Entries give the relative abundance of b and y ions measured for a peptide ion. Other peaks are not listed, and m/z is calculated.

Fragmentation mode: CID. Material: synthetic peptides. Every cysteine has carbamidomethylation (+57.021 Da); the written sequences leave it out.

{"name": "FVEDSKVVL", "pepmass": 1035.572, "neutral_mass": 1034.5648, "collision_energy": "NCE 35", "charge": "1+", "msms": {"376.187": [1, "b3"], "458.334": [2, "y4"], "491.214": [4, "b4"], "545.366": [3, "y5"], "578.246": [9, "b5"], "660.393": [2, "y6"], "706.341": [21, "b6"], "789.435": [2, "y7"], "805.409": [75, "b7"], "888.504": [1, "y8"], "904.477": [100, "b8"]}}

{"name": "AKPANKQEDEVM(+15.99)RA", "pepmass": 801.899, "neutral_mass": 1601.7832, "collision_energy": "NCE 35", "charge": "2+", "msms": {"246.156": [1, "y2"], "482.272": [1, "b5"], "492.260": [1, "y4"], "561.266": [1, "y9++"], "605.807": [3, "b11++"], "610.367": [5, "b6"], "618.288": [3, "y10++"], "621.302": [15, "y5"], "702.333": [100, "y12++"], "736.329": [3, "y6"], "738.426": [1, "b7"], "757.375": [6, "b13++"], "766.380": [4, "y13++"], "865.372": [9, "y7"], "867.468": [2, "b8"], "982.495": [10, "b9"], "993.431": [7, "y8"], "1121.526": [5, "y9"], "1210.606": [2, "b11"], "1235.568": [1, "y10"], "1306.606": [1, "y11"], "1403.658": [6, "y12"]}}

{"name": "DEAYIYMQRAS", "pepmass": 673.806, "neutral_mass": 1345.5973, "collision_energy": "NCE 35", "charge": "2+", "msms": {"245.077": [7, "b2"], "316.114": [12, "b3"], "333.188": [6, "y3"], "378.179": [1, "y6++"], "461.247": [12, "y4"], "479.177": [16, "b4"], "516.253": [3, "y8++"], "585.766": [100, "b9++"], "592.261": [41, "b5"], "592.287": [41, "y5"], "616.292": [9, "y10++"], "621.285": [83, "b10++"], "755.325": [52, "b6"], "755.350": [52, "y6"], "868.435": [21, "y7"], "886.365": [9, "b7"], "1014.424": [10, "b8"], "1031.498": [8, "y8"], "1102.535": [4, "y9"], "1170.525": [8, "b9"], "1241.562": [1, "b10"]}}

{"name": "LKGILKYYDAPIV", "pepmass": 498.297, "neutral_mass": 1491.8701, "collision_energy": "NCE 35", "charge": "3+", "msms": {"150.108": [1, "b3++"], "206.650": [1, "b4++"], "231.170": [1, "y2"], "242.186": [1, "b2"], "299.208": [1, "b3"], "327.239": [1, "b6++"], "328.223": [1, "y3"], "399.260": [1, "y4"], "412.292": [1, "b4"], "484.758": [1, "y8++"], "514.287": [1, "y5"], "525.376": [1, "b5"], "541.300": [1, "y9++"], "547.816": [1, "b9++"], "583.334": [8, "b10++"], "626.353": [1, "y11++"], "631.861": [8, "b11++"], "653.471": [1, "b6"], "677.350": [1, "y6"], "688.403": [100, "b12++"], "816.534": [1, "b7"], "840.414": [1, "y7"], "979.598": [1, "b8"], "1094.625": [1, "b9"], "1165.662": [1, "b10"]}}

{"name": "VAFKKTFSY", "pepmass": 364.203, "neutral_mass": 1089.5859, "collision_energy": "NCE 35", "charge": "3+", "msms": {"171.113": [13, "b2"], "182.081": [16, "y1"], "269.113": [2, "y2"], "287.689": [1, "b5++"], "318.181": [1, "b3"], "338.213": [1, "b6++"], "387.213": [1, "y6++"], "411.747": [1, "b7++"], "416.182": [1, "y3"], "446.276": [5, "b4"], "455.263": [10, "b8++"], "460.747": [95, "y7++"], "496.266": [100, "y8++"], "517.229": [1, "y4"], "574.371": [1, "b5"], "645.324": [1, "y5"], "675.419": [1, "b6"], "773.419": [1, "y6"], "920.488": [1, "y7"]}}

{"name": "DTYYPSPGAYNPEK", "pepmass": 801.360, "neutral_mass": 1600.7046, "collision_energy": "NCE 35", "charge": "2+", "msms": {"276.155": [1, "y2"], "373.208": [3, "y3"], "380.145": [14, "b3"], "438.217": [1, "y8++"], "481.733": [1, "y9++"], "487.251": [2, "y4"], "530.259": [7, "y10++"], "543.209": [20, "b4"], "611.791": [18, "y11++"], "640.261": [2, "b5"], "650.314": [2, "y5"], "693.322": [9, "y12++"], "721.352": [1, "y6"], "727.293": [5, "b6"], "743.846": [1, "y13++"], "778.373": [1, "y7"], "824.346": [1, "b7"], "875.426": [12, "y8"], "881.368": [1, "b8"], "952.405": [1, "b9"], "962.458": [4, "y9"], "1059.510": [100, "y10"], "1115.468": [3, "b10"], "1222.574": [9, "y11"], "1229.511": [4, "b11"], "1326.564": [1, "b12"], "1385.637": [1, "y12"], "1455.606": [1, "b13"]}}

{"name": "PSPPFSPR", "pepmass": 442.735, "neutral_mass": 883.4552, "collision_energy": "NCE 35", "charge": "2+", "msms": {"175.119": [1, "y1"], "185.092": [3, "b2"], "253.640": [1, "y4++"], "272.172": [1, "y2"], "282.145": [1, "b3"], "302.166": [1, "y5++"], "350.692": [100, "y6++"], "359.204": [1, "y3"], "379.198": [1, "b4"], "394.208": [2, "y7++"], "506.272": [1, "y4"], "526.266": [1, "b5"], "603.325": [3, "y5"], "613.298": [1, "b6"], "700.378": [9, "y6"], "710.351": [1, "b7"], "787.410": [1, "y7"]}}

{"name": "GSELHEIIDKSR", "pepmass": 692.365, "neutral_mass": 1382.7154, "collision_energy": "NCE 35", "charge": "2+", "msms": {"262.151": [8, "y2"], "274.103": [5, "b3"], "327.148": [1, "b6++"], "366.224": [1, "y6++"], "387.187": [4, "b4"], "390.246": [94, "y3"], "430.745": [1, "y7++"], "440.232": [1, "b8++"], "497.746": [4, "b9++"], "499.275": [47, "y8++"], "505.273": [30, "y4"], "524.246": [31, "b5"], "555.817": [53, "y9++"], "605.309": [2, "b11++"], "618.357": [55, "y5"], "620.338": [12, "y10++"], "653.289": [48, "b6"], "731.441": [77, "y6"], "766.373": [37, "b7"], "860.484": [100, "y7"], "879.457": [22, "b8"], "994.484": [66, "b9"], "997.543": [65, "y8"], "1110.627": [4, "y9"], "1122.579": [5, "b10"], "1209.611": [3, "b11"], "1239.669": [1, "y10"]}}

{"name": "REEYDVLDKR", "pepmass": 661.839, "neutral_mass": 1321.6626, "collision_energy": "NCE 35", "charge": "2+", "msms": {"286.151": [3, "b2"], "303.214": [58, "y2"], "347.146": [1, "b5++"], "373.214": [1, "y6++"], "415.194": [2, "b3"], "418.241": [1, "y3"], "453.222": [1, "b7++"], "510.735": [1, "b8++"], "519.267": [1, "y8++"], "531.325": [1, "y4"], "574.783": [1, "b9++"], "578.257": [1, "b4"], "583.788": [1, "y9++"], "630.393": [15, "y5"], "693.284": [18, "b5"], "745.420": [1, "y6"], "792.352": [1, "b6"], "905.436": [1, "b7"], "908.484": [2, "y7"], "1020.463": [100, "b8"], "1037.526": [1, "y8"], "1148.558": [8, "b9"], "1166.569": [1, "y9"]}}

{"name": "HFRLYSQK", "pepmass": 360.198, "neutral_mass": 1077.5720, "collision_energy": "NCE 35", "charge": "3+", "msms": {"138.089": [2, "y2++"], "147.113": [14, "y1"], "181.605": [1, "y3++"], "263.137": [1, "y4++"], "275.171": [1, "y2"], "277.664": [3, "b4++"], "285.135": [7, "b2"], "319.679": [1, "y5++"], "359.195": [3, "b5++"], "362.203": [4, "y3"], "402.711": [53, "b6++"], "441.236": [2, "b3"], "466.741": [30, "b7++"], "471.264": [100, "y7++"], "525.267": [3, "y4"], "554.320": [2, "b4"], "638.351": [2, "y5"], "717.383": [4, "b5"], "794.452": [1, "y6"], "804.415": [2, "b6"], "932.474": [1, "b7"]}}

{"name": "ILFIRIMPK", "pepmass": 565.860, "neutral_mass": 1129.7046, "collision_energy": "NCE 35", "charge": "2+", "msms": {"227.175": [8, "b2"], "244.166": [29, "y2"], "322.218": [13, "b5++"], "374.244": [32, "b3"], "375.206": [93, "y3"], "378.760": [6, "b6++"], "379.241": [6, "y6++"], "444.280": [12, "b7++"], "487.328": [37, "b4"], "488.290": [46, "y4"], "509.318": [100, "y8++"], "643.429": [1, "b5"], "644.391": [4, "y5"], "756.513": [1, "b6"], "757.475": [21, "y6"], "887.554": [13, "b7"], "904.544": [3, "y7"], "984.606": [3, "b8"], "1017.628": [1, "y8"]}}

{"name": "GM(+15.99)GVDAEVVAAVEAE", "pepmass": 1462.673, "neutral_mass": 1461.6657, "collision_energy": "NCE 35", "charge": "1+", "msms": {"447.209": [1, "y4"], "518.246": [1, "y5"], "547.218": [1, "b6"], "589.283": [1, "y6"], "676.261": [3, "b7"], "688.351": [4, "y7"], "775.329": [14, "b8"], "787.420": [6, "y8"], "874.398": [31, "b9"], "916.462": [1, "y9"], "945.435": [25, "b10"], "987.499": [5, "y10"], "1016.472": [67, "b11"], "1102.526": [1, "y11"], "1115.540": [100, "b12"], "1201.595": [1, "y12"], "1244.583": [78, "b13"], "1258.616": [1, "y13"], "1315.620": [92, "b14"], "1405.651": [1, "y14"]}}